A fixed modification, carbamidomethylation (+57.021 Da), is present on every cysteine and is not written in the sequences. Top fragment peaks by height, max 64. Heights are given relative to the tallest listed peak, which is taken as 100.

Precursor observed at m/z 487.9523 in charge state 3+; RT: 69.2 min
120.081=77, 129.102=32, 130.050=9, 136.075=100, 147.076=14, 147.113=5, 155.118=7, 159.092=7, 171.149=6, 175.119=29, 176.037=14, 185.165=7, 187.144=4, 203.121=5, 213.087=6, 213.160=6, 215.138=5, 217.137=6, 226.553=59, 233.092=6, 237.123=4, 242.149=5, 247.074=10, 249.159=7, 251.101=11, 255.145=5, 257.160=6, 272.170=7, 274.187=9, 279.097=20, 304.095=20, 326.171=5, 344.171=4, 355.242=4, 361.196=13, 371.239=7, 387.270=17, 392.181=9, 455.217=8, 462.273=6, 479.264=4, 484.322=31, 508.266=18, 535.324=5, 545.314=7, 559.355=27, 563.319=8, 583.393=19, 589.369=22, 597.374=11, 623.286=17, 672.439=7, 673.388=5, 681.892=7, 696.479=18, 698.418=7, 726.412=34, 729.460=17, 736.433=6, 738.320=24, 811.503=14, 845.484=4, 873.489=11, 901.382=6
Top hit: VVRIEEFTTLVR
Estimated probability: 99%
Monoisotopic mass: 1460.8351 Da
Mass error: -0.0 ppm
Bonds covered: 8 of 11
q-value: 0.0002
Organism: Fervidobacterium pennivorans
Residues the ladder does not order: V2-R3, I4-E5
Matched peaks: 175.12 y1; 274.19 y2; 387.27 y3; 589.37 y5; 736.43 y6; 681.89 y11^2; 355.24 b3; 597.37 b5; 726.41 b6; 873.49 b7; 257.16 y2-NH3; 673.39 y11-NH3^2; 171.15 a2; 698.42 a6; 845.48 a7; 120.08 F immonium
Another precursor seems to contribute: YDLVLVPR/2 at m/z 487.79, with 272.17 y2; 279.10 b2; 371.24 y3; 392.18 b3; 484.32 y4; 583.39 y5; 696.48 y6; 811.50 y7

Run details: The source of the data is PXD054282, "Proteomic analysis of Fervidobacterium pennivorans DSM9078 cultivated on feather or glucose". Sample from Fervidobacterium pennivorans DSM 9078. The sample: strain: DSM 9078; genome: CP003260. Digestion: trypsin. Mass spectrometer used: Orbitrap Exploris 480.